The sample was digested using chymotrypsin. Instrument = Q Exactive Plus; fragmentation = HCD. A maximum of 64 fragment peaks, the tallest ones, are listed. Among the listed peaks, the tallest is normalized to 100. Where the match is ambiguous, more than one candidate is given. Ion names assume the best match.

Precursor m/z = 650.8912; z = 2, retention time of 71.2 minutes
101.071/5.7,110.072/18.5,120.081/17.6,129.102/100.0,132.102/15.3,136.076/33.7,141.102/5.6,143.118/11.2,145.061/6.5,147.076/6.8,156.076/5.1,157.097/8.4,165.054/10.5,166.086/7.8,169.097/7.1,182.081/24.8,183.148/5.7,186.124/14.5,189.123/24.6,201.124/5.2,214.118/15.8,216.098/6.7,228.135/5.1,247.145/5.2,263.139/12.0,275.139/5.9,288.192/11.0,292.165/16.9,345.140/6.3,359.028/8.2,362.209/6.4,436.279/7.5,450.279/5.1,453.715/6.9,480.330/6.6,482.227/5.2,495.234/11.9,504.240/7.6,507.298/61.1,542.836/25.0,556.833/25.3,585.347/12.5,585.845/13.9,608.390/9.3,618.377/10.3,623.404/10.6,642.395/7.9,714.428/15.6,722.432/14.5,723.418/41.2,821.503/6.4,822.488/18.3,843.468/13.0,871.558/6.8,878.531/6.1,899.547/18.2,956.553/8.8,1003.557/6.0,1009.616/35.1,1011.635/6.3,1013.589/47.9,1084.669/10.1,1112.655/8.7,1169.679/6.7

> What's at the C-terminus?
L/I = leucine or isoleucine.

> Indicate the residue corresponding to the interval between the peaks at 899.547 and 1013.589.
Delta = 114.042; match: asparagine (N) (residue mass 114.043).

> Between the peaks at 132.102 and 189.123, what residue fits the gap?
Here the gap is 57.021, a match for glycine (G) with its residue mass of 57.021.

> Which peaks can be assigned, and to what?
132.102 y1 +L | 189.123 y2 +G | 288.192 y3 +V | 1009.616 y10 | 292.165 b2 +YK | 618.377 b5 +GIR | 899.547 b8 +PAI | 450.279 b8(2+) | 1013.589 b9 +N | 507.298 b9(2+) | 1112.655 b10 +V | 556.833 b10(2+) | 1169.679 b11 +G | 585.347 b11(2+) | 822.488 y8-NH3 | 275.139 b2-NH3 | 1084.669 a10 | 136.076 immonium Y | 585.845 b11(2+) 13C

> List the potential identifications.
YKGIRPAINVGL
Confidence in the match: secure, 99%
Other contenders: none found

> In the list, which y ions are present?
y1, y2, y3 and y10.

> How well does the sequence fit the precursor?
The mass error is +1.2 ppm, as the calculated m/z is 650.8904.

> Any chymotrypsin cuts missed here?
1 found, after Y1.

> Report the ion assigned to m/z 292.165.
m/z 292.165 is due to b2, that is, the first 2 residues (YK), charge 1+.